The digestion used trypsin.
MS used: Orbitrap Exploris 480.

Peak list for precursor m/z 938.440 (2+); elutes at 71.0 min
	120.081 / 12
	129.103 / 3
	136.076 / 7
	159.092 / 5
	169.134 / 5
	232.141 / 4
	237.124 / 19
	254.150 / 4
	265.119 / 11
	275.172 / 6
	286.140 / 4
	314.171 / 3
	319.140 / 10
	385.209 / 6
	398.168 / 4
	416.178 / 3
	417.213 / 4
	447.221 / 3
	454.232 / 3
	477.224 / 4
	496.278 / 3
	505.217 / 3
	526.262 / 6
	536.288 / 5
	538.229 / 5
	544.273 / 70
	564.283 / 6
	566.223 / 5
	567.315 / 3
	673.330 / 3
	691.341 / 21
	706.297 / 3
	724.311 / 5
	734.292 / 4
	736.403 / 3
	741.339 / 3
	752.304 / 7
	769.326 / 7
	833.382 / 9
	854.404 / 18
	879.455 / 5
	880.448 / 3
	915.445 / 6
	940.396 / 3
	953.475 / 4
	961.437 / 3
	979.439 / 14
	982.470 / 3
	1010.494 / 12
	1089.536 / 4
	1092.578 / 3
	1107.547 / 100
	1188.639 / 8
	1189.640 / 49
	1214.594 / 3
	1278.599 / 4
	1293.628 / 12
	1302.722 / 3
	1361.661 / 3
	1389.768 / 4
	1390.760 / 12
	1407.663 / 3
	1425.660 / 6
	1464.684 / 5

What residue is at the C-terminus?
Lysine (K).

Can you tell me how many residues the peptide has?
It contains 17 residues.

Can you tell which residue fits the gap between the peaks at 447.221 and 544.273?
Between the peaks lies a gap of 97.052, matching proline (P), for which the residue mass is 97.053.

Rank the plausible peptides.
{"TYFGNWPGVYFPGDGAK": "near certain"}

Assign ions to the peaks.
m/z 1107.547: y11
m/z 544.273: y6
m/z 691.341: y7
m/z 237.124: a2
m/z 854.404: y8
m/z 120.081: imm F
m/z 1010.494: y10
m/z 1293.628: y12
m/z 265.119: b2
m/z 319.140: internal FGN
m/z 136.076: imm Y
m/z 769.326: b6
m/z 752.304: b6-NH3
m/z 564.283: internal PGVYF
m/z 275.172: y3
m/z 526.262: y6-H2O
m/z 1464.684: y14
m/z 159.092: imm W
m/z 566.223: b5-NH3
m/z 254.150: internal PGV
m/z 953.475: y9
m/z 417.213: internal PGVY
m/z 398.168: internal PGDGA
m/z 1089.536: y11-H2O
m/z 447.221: y5
m/z 129.103: y1-H2O
m/z 741.339: a6
m/z 1407.663: y13
m/z 673.330: y7-H2O
m/z 505.217: internal FGNW